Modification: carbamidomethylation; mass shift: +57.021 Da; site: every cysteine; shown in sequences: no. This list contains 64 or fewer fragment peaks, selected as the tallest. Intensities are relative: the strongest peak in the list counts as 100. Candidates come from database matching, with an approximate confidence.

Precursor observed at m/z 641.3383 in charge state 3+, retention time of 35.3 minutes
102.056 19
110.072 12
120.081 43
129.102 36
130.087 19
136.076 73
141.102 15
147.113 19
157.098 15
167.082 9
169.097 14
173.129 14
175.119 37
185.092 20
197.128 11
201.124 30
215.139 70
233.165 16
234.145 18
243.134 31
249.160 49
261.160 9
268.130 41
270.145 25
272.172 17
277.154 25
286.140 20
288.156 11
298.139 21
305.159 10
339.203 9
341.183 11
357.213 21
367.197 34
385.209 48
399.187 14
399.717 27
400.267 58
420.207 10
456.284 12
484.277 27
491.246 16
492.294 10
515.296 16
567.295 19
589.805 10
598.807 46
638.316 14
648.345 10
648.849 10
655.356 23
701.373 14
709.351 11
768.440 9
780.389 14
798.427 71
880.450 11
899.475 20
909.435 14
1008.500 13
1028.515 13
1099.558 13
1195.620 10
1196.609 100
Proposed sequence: IEPSTVVPAQ(deam)TPWDKPR
Confidence: 99%
Mods: deamidation on Q10 | Molecular formula: C87H136N22O27 | Matched intensity: 53% | Protein: Presequence protease, mitochondrial (PITRM1, Q5JRX3) | Residues: 291-307 | Species: Homo sapiens | Precursor neutral mass: 1920.993 Da | Residues the ladder does not order: I1-E2, P3-V6
Annotated peaks: 102.056: immonium E, 175.119: y1, 215.139: a2, 243.134: b2, 268.130: internal PST-H2O, 270.145: internal STV-H2O, 272.172: y2, 286.140: internal PST, 288.156: internal STV, 298.139: internal PAQ(deam), 341.183: internal DKP, 385.209: internal PSTV, 399.187: internal PAQ(deam)T, 399.717: y6^2, 400.267: y3, 484.277: internal PSTVV, 515.296: y4, 589.805: y10-H2O^2, 598.807: y10^2, 648.345: y11^2, 648.849: y11^2+i, 701.373: y5, 798.427: y6, 899.475: y7, 1028.515: y8, 1099.558: y9, 1196.609: y10

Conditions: Sample organism: Homo sapiens. Part of the Human Proteome Project chromosome-centric effort to find missing proteins in ejaculated human spermatozoa. Sperm proteins were fractionated and analysed by shotgun LC-MS/MS, with candidate missing proteins validated by targeted LC-SRM and antibody-based methods. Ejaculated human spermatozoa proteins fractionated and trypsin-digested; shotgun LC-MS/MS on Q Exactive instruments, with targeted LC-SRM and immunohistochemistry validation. Experimental condition: material: ejaculated spermatozoa. Digestion of the proteins employed trypsin. Fragmented using HCD.